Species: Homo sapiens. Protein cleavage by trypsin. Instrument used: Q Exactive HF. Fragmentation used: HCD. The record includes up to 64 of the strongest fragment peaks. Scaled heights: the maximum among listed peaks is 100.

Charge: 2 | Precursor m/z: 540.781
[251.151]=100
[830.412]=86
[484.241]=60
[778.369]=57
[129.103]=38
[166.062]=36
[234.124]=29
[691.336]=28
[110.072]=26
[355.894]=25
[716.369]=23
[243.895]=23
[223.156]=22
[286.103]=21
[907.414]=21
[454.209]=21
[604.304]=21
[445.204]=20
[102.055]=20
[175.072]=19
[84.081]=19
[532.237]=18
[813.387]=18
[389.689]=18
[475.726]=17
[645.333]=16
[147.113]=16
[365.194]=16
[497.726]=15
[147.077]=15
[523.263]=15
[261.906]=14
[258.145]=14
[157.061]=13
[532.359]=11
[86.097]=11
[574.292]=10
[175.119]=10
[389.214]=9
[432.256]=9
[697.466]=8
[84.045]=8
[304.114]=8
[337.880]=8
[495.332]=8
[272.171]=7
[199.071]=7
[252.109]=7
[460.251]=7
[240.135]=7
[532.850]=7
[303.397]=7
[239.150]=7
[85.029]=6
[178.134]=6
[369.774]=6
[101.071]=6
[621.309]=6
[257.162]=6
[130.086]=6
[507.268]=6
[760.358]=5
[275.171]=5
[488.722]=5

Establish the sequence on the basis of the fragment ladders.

Precursor (2+) at m/z 540.781: neutral mass 1079.547 Da.

Take water plus a proton (19.018) as the start and read the y series from the C-terminus:
y1 147.113: +128.095 = K
y2 275.171: +128.058 = Q
y3 389.214: +114.043 = N
y4 460.251: +71.037 = A
y5 574.292: +114.041 = N
y6 645.333: +71.041 = A
y7 716.369: +71.036 = A
y8 830.412: +114.043 = N
Step from the final y ion to the whole peptide (MH+): 250.14 = a mass that would fit H + L/I

b ladder from the N-terminus, baseline proton = 1.007:
b2 251.151: +250.144 = a mass that would fit H + L/I
b3 365.194: +114.043 = N
b5 507.268: +142.074 = perhaps A + A
b6 621.309: +114.041 = N

So far the sequence reads [gap 250.144]NAANANQK, with masses in place of the unread parts.

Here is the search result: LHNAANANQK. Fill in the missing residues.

Gap 250.144 -> LH (250.143)
Peptide mass: 1079.547 Da (calculated).

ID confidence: 99%
Peak labels: 147.113 (y1); 275.171 (y2); 389.214 (y3); 460.251 (y4); 574.292 (y5); 645.333 (y6); 716.369 (y7); 830.412 (y8); 484.241 (y9(2+)); 251.151 (b2); 365.194 (b3); 507.268 (b5); 621.309 (b6); 129.103 (y1-18); 130.086 (y1-17); 257.162 (y2-18); 258.145 (y2-17); 813.387 (y8-17); 475.726 (y9-17(2+)); 223.156 (a2); 252.109 (internal HN); 84.045 (Q-17 immonium); 84.081 (K-17 immonium); 86.097 (L/I immonium); 101.071 (Q immonium); 110.072 (H immonium)